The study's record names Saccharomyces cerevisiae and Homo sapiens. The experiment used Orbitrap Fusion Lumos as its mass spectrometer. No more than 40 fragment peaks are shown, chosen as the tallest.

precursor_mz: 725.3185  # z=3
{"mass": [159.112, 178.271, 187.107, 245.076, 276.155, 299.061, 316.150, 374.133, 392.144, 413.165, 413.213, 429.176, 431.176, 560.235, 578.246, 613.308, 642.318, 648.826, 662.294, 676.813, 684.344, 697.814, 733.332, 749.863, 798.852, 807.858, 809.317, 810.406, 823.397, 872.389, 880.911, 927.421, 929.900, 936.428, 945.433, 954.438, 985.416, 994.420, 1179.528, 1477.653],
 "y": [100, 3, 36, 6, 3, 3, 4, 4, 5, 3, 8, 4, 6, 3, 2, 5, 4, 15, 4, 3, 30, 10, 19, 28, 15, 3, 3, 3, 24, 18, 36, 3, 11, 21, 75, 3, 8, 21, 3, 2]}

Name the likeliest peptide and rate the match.
SVEDFMAAMQRVS[Phospho]TQHEK [95%]

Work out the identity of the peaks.
a2 = 159.112 | b2 = 187.107 | ED internal = 245.076 | y2 = 276.155 | b3 = 316.150 | EDF-H2O internal = 374.133 | EDF internal = 392.144 | b4-H2O = 413.165 | y3 = 413.213 | b4 = 431.176 | b5-H2O = 560.235 | b5 = 578.246 | y10-H3PO4 2+ = 613.308 | y5 = 642.318 | y11-H3PO4 2+ = 648.826 | y10 2+ = 662.294 | y12-H3PO4 2+ = 684.344 | y11 2+ = 697.814 | y12 2+ = 733.332 | y13-H3PO4 2+ = 749.863 | y13 2+ = 798.852 | y6 = 809.317 | y7-H3PO4 = 810.406 | y14-H3PO4 2+ = 823.397 | y14 2+ = 872.389 | y15-H3PO4 2+ = 880.911 | y15 2+ = 929.900 | y16-H3PO4 2+ = 945.433 | y16-H2O 2+ = 985.416 | y16 2+ = 994.420

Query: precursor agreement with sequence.
By calculation the m/z is 725.3184, which means an error of +0.2 ppm.

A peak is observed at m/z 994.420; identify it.
mz=994.420; ion=y16 2+; description=the last 16 residues (EDFMAAMQRVSTQHEK), charge 2+

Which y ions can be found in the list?
y2, y3, y5, y6, y10, y11, y12, y13, y14, y15 and y16.